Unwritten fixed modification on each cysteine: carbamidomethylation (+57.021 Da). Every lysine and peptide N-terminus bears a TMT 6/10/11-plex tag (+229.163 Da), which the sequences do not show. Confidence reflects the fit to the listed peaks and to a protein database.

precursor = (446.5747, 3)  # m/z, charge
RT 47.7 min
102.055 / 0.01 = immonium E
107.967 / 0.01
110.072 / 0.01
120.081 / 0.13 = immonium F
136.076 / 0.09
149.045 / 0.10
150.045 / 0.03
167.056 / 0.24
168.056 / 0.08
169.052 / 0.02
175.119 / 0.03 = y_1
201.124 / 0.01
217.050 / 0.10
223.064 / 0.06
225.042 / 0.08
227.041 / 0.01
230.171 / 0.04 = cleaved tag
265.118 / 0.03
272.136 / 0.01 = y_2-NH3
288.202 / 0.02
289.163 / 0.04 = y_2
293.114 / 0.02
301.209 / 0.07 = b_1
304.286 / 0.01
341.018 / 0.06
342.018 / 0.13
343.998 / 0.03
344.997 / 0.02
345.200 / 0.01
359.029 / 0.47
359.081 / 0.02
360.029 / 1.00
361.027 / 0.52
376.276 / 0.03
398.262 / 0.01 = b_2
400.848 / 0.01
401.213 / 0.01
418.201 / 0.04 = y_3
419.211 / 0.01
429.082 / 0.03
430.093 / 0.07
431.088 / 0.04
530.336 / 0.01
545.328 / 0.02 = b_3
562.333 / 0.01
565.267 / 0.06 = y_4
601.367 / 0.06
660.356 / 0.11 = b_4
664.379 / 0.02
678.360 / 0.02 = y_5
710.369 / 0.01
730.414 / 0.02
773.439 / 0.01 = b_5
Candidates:
  APFDLFENR, 90%
Precursor error: +3.3 ppm
Matched intensity: 15%
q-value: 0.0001
Measured neutral mass: 1336.702 Da
Residues the ladder does not order: none

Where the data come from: Sample origin: Rattus norvegicus. Experimental condition: material: adenohypophysis; multiplexed conditions: negative control and GnRH (gonadorelin) treated. The digest was prepared with trypsin. How were the spectra acquired? On Q Exactive HF, using HCD.